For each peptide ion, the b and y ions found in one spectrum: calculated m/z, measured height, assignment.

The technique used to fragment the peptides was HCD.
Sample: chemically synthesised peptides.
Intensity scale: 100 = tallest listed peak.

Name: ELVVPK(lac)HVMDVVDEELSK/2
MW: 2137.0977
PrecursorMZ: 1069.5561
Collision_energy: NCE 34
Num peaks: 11
147.113 19 y1+
234.145 31 y2+
243.134 100 b2+
342.202 40 b3+
347.229 10 y3+
476.271 7 y4+
605.314 8 y5+
819.409 7 y7+
1033.505 7 y9+
1263.614 8 y11+
1697.841 7 y14+

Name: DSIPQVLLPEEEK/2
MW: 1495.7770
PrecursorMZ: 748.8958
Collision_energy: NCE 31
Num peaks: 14
147.113 29 y1+
203.066 13 b2+
276.155 23 y2+
316.150 15 b3+
429.234 8 y7++
591.324 84 y10++
631.293 100 y5+
647.866 4 y11++
744.377 21 y6+
753.414 1 b7+
857.461 41 y7+
956.530 58 y8+
1084.589 43 y9+
1181.641 59 y10+

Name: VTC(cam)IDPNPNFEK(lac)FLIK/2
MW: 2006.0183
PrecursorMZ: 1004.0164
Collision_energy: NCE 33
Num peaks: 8
147.113 100 y1+
201.123 84 b2+
260.197 31 y2+
520.349 17 y4+
604.340 18 y9++
1207.672 87 y9+
1418.768 92 y11+
1533.795 37 y12+

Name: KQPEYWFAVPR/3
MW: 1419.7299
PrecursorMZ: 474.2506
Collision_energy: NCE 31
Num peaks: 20
136.589 1 y2++
175.119 28 y1+
186.124 3 y3++
257.161 4 b2+
272.172 27 y2+
295.176 3 y5++
354.214 2 b3+
371.240 27 y3+
388.216 1 y6++
416.703 1 b6++
442.277 100 y4+
483.256 7 b4+
575.290 1 b9++
589.346 73 y5+
646.320 26 b5+
775.425 3 y6+
832.399 11 b6+
938.488 1 y7+
979.467 1 b7+
1050.504 2 b8+

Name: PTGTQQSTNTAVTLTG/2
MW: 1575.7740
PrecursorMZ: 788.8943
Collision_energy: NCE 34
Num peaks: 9
177.087 100 y2+
357.177 41 b4+
485.235 62 b5+
613.294 63 b6+
700.326 31 b7+
915.417 48 b9+
1016.464 51 b10+
1087.501 86 b11+
1186.570 25 b12+

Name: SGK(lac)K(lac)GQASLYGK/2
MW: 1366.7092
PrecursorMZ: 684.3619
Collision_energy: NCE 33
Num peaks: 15
145.061 3 b2+
147.113 26 y1+
204.134 45 y2+
345.177 87 b3+
367.198 53 y3+
480.282 14 y4+
512.277 4 y9++
545.293 11 b4+
567.314 22 y5+
612.335 13 y10++
638.351 23 y6+
766.409 8 y7+
801.410 4 b7+
823.431 100 y8+
1023.547 69 y9+